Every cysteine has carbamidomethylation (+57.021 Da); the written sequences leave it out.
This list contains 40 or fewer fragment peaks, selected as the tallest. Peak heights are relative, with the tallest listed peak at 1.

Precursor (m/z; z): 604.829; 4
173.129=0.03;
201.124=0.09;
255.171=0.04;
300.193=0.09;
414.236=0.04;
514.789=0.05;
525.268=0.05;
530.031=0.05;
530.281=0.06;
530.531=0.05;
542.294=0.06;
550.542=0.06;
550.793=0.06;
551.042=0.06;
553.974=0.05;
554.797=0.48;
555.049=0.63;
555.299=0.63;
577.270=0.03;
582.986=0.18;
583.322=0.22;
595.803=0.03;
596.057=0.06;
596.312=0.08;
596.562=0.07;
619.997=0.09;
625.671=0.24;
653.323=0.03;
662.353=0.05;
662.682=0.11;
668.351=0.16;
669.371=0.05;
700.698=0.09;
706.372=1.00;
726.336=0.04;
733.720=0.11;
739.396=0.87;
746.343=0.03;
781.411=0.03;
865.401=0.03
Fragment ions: [(514.79, "y8++"), (553.97, "y13+++"), (582.99, "y14+++ +S"), (625.67, "y15+++ +Q"), (668.35, "y16+++ +Q"), (706.37, "y17+++ +N"), (530.03, "y17++++"), (739.40, "y18+++ +V"), (554.80, "y18++++"), (201.12, "b2+ +SL"), (300.19, "b3+ +V"), (414.24, "b4+ +N"), (542.29, "b5+ +Q"), (525.27, "b5-NH3+"), (653.32, "b6-NH3+"), (173.13, "a2+"), (530.28, "y17++++ isotope"), (530.53, "y17++++ 2nd isotope"), (555.05, "y18++++ isotope"), (555.30, "y18++++ 2nd isotope"), (583.32, "y14+++ isotope")]
Best hit: SLVNQQSFQDIKPMRDQIIR
Certainty: leaning, 80%
Precursor neutral mass: 2415.287 Da

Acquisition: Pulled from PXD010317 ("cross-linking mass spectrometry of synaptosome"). In terms of species, the sample is from Mus musculus. The sample: run type: fraction series; strain: C57BL/6; material: cerebellum; extract: synaptosome fraction; treatment: DSSO cross-linking; fraction: SCX fraction 19. The proteins were cleaved with trypsin. Fragmentation was carried out by CID, with LTQ Orbitrap Elite as the instrument.